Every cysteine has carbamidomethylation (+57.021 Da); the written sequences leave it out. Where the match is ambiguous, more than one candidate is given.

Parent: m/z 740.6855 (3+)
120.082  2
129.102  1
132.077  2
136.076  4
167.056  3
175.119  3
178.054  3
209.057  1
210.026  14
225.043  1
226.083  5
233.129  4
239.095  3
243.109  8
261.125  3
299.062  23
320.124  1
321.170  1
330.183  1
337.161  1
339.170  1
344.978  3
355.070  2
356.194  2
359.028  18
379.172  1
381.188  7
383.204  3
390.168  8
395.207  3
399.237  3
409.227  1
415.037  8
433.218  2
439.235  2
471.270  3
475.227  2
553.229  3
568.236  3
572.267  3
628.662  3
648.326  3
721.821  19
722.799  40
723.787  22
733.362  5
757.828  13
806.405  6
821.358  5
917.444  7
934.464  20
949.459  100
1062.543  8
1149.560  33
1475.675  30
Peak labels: 949.459 = y(7)+; 475.227 = y(7)++; 1062.543 = y(8)+ +L; 1149.560 = y(9)+ +S; 1475.675 = y(11)+ +YY; 243.109 = b(2)+ +NQ; 356.194 = b(3)+ +L; 129.102 = y(1)-H2O+; 226.083 = b(2)-NH3+; 339.170 = b(3)-NH3+; 233.129 = int(PY-CO); 261.125 = int(PY); 383.204 = int(RPE); 390.168 = int(PYE); 553.229 = int(PYEY); 136.076 = immonium Y
Sequence: NQLPYEYYSLPYCRPEK, 90%
PTMs: only the fixed ones
Molecular formula: C102H146N24O30S
Theoretical neutral mass: 2219.0357 Da
Mass error: -0.5 ppm
Bond coverage: 6 of 16
Source protein: Transmembrane 9 superfamily member (CHLRE_10g439850v5, A8IIL1)
Stretches of unproven order: N1-Q2, P4-E6, P11-K17

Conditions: Organism of origin: Chlamydomonas reinhardtii. Conditions of this sample: material: isolated lipid droplets; treatment: nitrogen starvation; genotype: abhd1-2 knockout. Proteolytic enzyme: trypsin. Acquisition instrument: Q Exactive HF.